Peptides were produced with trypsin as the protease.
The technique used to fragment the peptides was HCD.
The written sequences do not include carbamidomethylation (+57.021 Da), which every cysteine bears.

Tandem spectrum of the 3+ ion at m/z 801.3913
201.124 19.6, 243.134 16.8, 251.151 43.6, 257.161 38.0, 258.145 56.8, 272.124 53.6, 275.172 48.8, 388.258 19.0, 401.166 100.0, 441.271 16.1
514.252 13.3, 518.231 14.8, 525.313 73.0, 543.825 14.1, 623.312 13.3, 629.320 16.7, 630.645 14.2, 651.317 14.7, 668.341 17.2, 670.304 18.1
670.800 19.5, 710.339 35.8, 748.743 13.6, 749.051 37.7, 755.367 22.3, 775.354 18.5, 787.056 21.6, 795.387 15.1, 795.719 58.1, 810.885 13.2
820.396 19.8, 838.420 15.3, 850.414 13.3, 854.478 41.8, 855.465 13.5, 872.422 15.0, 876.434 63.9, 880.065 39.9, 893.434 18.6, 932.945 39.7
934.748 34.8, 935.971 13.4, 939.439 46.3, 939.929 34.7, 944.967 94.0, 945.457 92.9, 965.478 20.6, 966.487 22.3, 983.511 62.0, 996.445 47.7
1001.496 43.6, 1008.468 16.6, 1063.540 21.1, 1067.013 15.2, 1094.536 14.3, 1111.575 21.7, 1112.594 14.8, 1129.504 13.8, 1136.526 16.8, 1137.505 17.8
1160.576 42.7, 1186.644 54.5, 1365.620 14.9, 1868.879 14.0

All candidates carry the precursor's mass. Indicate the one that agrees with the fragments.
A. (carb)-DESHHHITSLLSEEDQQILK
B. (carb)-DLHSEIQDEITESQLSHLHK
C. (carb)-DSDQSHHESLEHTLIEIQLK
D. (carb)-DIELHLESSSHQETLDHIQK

(carb)-DIELHLESSSHQETLDHIQK, listed as D. Matched b and y ions per candidate: 0 for A, 2 for B, 1 for C and 18 for D.

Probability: 99%
Ions assigned: 243.134 IE internal | 251.151 LH internal | 257.161 y(2)-H2O | 258.145 y(2)-NH3 | 272.124 b(2) | 275.172 y(2) | 388.258 y(3) | 401.166 b(3) | 514.252 b(4) | 525.313 y(4) | 623.312 y(5)-NH3 | 651.317 b(5) | 668.341 y(11)++ | 710.339 b(12)++ | 755.367 y(13)++ | 795.387 prec-H2O+++ | 795.719 prec-NH3+++ | 810.885 y(14)-H2O++ | 854.478 y(7) | 876.434 y(15)++ | 893.434 b(7) | 935.971 y(16)-H2O++ | 939.439 b(16)++ | 944.967 y(16)++ | 966.487 y(8)-NH3 | 983.511 y(8) | 1001.496 y(17)++ | 1094.536 y(9)-NH3 | 1111.575 y(9) | 1136.526 b(10)-H2O